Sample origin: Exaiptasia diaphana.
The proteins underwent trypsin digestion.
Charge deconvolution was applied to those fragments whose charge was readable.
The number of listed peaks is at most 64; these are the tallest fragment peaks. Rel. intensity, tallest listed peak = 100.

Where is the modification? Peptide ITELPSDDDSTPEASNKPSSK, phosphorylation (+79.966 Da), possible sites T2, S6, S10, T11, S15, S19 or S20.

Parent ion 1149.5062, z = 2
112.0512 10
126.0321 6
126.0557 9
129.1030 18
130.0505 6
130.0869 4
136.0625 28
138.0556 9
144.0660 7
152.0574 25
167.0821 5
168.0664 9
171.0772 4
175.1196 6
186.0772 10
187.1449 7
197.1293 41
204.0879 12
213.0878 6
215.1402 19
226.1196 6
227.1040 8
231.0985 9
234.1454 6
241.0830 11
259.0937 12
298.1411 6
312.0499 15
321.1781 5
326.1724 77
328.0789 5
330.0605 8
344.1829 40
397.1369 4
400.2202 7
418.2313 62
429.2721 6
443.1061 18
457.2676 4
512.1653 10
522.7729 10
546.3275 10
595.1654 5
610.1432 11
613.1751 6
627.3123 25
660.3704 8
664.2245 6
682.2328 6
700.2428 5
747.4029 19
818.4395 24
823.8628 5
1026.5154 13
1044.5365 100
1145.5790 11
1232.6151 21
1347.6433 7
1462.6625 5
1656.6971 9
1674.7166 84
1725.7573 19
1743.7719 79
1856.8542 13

ion(s): b2 at 215.1402, b3 at 344.1829 and b4 at 457.2676 | fits: S6 | does not fit: T2. The ions y12 at 1232.6151, y13 at 1347.6433 and y14 at 1462.6625 fit S6 and not S10. Localization to S6 is in line with y11 at 1145.5790, y12 at 1232.6151 and y13 at 1347.6433; localization to T11 is not. Localized to S6: ITELPS(+79.97)DDDSTPEASNKPSSK.

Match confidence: 99%
Annotated peaks: 129.1030: y1-H2O; 130.0869: y1-NH3; 187.1449: a2; 197.1293: b2-H2O; 213.0878: internal TE-H2O; 215.1402: b2; 227.1040: internal PE; 231.0985: internal TE; 234.1454: y2; 298.1411: internal PEA; 321.1781: y3; 326.1724: b3-H2O; 344.1829: b3; 400.2202: y4-H2O; 418.2313: y4; 429.2721: a4; 457.2676: b4; 522.7729: y10^2+; 546.3275: y5; 610.1432: internal PS(+79.97)DDD; 627.3123: internal PEASNK; 660.3704: y6; 747.4029: y7; 818.4395: y8; 823.8628: y16-H3PO4^2+; 1044.5365: y10; 1145.5790: y11; 1232.6151: y12; 1347.6433: y13; 1462.6625: y14; 1743.7719: y17-H3PO4; 1856.8542: y18-H3PO4